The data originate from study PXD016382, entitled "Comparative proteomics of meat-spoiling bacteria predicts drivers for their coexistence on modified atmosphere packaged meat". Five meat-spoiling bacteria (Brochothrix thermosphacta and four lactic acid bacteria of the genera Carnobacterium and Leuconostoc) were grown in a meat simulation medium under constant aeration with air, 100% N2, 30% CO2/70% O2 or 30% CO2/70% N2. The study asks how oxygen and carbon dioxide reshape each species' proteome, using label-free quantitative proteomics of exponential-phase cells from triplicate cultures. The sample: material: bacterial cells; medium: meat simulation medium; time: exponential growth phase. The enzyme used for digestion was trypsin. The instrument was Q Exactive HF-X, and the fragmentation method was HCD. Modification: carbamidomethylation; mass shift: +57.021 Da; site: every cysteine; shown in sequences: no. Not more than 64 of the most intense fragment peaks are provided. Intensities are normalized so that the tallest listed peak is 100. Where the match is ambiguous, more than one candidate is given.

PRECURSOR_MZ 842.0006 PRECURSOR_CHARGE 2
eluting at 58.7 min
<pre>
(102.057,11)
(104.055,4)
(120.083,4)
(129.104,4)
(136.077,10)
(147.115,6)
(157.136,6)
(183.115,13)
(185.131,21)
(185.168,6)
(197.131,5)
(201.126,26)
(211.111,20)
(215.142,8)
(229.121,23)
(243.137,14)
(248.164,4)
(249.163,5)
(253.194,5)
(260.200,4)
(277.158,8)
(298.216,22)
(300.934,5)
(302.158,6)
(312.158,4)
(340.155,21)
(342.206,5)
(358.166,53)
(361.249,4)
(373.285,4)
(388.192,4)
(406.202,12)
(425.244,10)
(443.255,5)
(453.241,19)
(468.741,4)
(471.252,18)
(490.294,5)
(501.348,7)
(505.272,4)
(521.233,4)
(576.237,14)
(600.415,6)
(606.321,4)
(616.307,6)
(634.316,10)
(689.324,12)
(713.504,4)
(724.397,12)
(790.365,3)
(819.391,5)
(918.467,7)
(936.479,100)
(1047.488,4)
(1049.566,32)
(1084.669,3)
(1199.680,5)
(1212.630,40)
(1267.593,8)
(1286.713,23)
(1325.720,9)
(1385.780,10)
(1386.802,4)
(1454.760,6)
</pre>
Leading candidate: IAIVSDNQEIVQLLK
Probability: 0.99
Modified residues: none | Chemical formula: C75H131N19O24 | Mass error: +15.0 ppm | Bond coverage: 10 of 14 | Taxon: Carnobacterium maltaromaticum | Observed mass: 1681.987 Da | Residues whose order the peaks leave open: I1-A2, D6-E9
Explained peaks: y1 (147.12), y2 (260.20), y3 (373.29), y4 (501.35), y5 (600.42), y6 (713.50), y10 (1199.68), y11 (1286.71), y12 (1385.78), b2 (185.13), b3 (298.22), y1-18 (129.10), a2 (157.14), immonium E (102.06)